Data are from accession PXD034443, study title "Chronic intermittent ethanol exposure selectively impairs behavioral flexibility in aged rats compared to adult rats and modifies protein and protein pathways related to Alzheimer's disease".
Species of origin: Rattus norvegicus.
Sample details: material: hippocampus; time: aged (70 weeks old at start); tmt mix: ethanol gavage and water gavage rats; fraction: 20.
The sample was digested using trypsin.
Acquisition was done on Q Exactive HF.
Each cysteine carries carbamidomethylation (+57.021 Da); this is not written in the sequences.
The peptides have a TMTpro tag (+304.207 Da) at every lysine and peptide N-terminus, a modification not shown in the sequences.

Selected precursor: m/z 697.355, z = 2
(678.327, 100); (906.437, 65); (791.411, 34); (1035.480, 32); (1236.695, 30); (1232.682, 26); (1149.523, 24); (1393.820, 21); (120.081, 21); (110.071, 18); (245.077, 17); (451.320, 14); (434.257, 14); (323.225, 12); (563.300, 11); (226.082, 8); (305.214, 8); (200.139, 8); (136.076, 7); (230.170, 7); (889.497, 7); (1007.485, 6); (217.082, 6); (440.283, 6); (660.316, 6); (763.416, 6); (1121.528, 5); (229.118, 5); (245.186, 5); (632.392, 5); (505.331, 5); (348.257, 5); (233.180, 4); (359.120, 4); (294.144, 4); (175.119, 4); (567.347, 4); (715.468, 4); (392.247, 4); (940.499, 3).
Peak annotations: 217.082: internal ED-CO, 229.118: internal DI, 245.077: internal ED, 245.186: y2, 305.214: intact tag, 359.120: internal DEN, 434.257: b1, 563.300: b2, 660.316: b3-H2O, 678.327: b3, 763.416: a4, 791.411: b4, 906.437: b5, 1007.485: a6, 1035.480: b6, 1121.528: a7, 1149.523: b7
Candidate: EEDIDENLL
Posterior probability: 99%
Modifications: only the fixed ones
Calculated monoisotopic mass: 1392.6945 Da
Bond coverage: 7 of 8
Species: Rattus norvegicus
Termini: one end was not made by the enzyme